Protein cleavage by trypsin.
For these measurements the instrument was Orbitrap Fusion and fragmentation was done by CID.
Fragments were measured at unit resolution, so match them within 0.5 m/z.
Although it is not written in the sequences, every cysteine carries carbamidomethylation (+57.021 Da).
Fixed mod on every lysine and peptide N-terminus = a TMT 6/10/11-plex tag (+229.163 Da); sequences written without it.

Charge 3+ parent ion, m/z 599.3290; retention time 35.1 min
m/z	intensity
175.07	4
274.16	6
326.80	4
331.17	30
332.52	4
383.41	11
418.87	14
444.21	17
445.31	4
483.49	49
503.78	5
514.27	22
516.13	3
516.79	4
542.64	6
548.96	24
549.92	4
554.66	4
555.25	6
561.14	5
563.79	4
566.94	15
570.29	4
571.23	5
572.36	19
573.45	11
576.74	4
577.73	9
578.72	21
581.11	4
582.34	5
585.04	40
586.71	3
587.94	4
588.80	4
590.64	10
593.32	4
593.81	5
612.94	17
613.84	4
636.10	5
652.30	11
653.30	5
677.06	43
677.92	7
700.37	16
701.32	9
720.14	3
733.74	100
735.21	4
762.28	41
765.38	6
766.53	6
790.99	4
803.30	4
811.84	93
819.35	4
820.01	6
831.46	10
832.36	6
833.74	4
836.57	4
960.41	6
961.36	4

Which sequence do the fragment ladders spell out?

Precursor m/z = 599.3290, charge = 3+, neutral mass = 1794.965 Da.

y ions: C-terminus first, starting mass water plus a proton (19.018):
y1 175.07: +156.05 = R
y2 274.16: +99.09 = V
y3 331.17: +57.01 = G
y4 444.21: +113.04 = L/I
y5 572.36: +128.15 = Q
y6 700.37: +128.01 = Q
y7 831.46: +131.09 = M
y8 960.41: +128.95 = E
Between the last y ion and the whole peptide (MH+): 835.56 = an unresolved gap

With a proton (1.007) as the starting point, the b ladder from the N-terminus reads:
b ion 652.30: +651.29 = an unresolved gap
b ion 765.38: +113.08 = L/I
b ion 836.57: +71.19 = A

So far the sequence reads (651.29 Da)LAEMQQLGVR, with masses in place of the unread parts. Any L could be I.

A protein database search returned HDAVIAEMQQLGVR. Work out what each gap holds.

651.29: [TMT6plex]-HDAV, 651.354 by calculation
Whole peptide: calculated 1794.961 Da, measured 1794.965.

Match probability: 0.99
Annotation: y1+ 175.07, y2+ 274.16, y3+ 331.17, y4+ 444.21, y5+ 572.36, y6+ 700.37, y7+ 831.46, y8+ 960.41, b4+ 652.30, b5+ 765.38, b5++ 383.41, b6+ 836.57, b6++ 418.87, b7++ 483.49, b8++ 548.96, b9++ 612.94, b10++ 677.06, b11++ 733.74, b12++ 762.28, b13++ 811.84, y5-NH3+ 555.25, y4+ isotope 445.31, b4+ isotope 653.30, y6+ isotope 701.32, y7+ isotope 832.36, y8+ isotope 961.36